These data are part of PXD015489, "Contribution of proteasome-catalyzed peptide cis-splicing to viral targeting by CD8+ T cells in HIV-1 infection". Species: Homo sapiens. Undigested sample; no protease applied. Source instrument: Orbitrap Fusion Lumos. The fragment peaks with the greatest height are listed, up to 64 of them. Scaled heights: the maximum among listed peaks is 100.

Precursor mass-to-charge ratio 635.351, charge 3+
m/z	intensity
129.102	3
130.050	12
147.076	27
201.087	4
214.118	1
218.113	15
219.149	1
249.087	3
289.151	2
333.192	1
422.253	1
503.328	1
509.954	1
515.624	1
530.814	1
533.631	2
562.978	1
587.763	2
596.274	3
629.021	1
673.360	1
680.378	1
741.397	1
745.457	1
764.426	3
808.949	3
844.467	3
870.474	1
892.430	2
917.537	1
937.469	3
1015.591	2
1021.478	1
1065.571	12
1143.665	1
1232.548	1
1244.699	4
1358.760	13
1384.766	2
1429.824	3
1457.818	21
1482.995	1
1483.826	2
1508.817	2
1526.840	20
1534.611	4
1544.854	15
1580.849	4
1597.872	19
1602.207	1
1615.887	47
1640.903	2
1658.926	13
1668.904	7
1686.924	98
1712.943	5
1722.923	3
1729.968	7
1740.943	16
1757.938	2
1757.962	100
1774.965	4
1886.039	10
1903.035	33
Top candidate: KKRNFILDQTNVSAAAQ (confidence 99%)
Elemental formula: C82H138N26O26 | Calculated monoisotopic mass: 1903.0276 Da | Cleavages seen: 9 of 16 | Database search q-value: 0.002
Peak labels: 1757.962 = b(16) | 1686.924 = b(15) | 1615.887 = b(14) | 147.076 = y(1) | 1457.818 = b(12) | 1526.840 = b(13)-H2O | 1597.872 = b(14)-H2O | 1740.943 = b(16)-NH3 | 1544.854 = b(13) | 218.113 = y(2) | 1658.926 = a(15) | 1358.760 = b(11) | 130.050 = y(1)-NH3 | 1668.904 = b(15)-H2O | 1729.968 = a(16) | 201.087 = y(2)-NH3 | 1244.699 = b(10) | 1429.824 = a(12) | 129.102 = b(2)²⁺ | 1757.938 = y(16)-H2O | 289.151 = y(3) | 1143.665 = b(9) | 870.474 = b(16)-H2O²⁺ | 214.118 = int(NV)